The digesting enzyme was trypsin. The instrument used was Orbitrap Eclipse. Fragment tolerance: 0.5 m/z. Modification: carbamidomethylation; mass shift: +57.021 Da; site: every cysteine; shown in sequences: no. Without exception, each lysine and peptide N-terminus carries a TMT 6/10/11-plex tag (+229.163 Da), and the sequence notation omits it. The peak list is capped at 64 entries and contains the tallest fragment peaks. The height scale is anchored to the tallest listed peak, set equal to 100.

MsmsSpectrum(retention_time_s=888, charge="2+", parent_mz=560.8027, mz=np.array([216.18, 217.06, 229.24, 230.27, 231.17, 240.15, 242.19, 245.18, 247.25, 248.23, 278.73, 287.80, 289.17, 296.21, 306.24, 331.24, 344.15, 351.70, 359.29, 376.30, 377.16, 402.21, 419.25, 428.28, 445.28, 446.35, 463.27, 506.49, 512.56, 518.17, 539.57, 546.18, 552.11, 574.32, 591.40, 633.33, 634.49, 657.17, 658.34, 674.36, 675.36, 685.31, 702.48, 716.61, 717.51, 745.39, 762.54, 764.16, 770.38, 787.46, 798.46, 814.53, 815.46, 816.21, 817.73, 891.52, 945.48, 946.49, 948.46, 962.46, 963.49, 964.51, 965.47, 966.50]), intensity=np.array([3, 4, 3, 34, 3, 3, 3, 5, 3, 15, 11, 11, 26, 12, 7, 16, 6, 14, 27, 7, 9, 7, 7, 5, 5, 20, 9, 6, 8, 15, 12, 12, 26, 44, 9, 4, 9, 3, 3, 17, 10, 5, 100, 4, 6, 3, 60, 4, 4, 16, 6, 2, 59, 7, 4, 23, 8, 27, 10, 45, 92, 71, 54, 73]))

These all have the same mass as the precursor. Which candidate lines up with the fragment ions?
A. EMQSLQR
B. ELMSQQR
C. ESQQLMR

Select C (ESQQLMR). The counts of b and y ions that match are 3 for A, 4 for B and 10 for C.

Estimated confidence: confident, 99%
Matched peaks:
ion	m/z
y2-NH3+	289.17
y2+	306.24
a1+	331.24
b1+	359.29
y3-NH3+	402.21
y3+	419.25
b2-H2O+	428.28
b2+	446.35
a3+	546.18
precursor-H2O++	552.11
b3+	574.32
y5-NH3+	658.34
b4-NH3+	685.31
b4+	702.48
y6-NH3+	745.39
y6+	762.54
b5-NH3+	798.46
b5+	815.46
b6+	946.49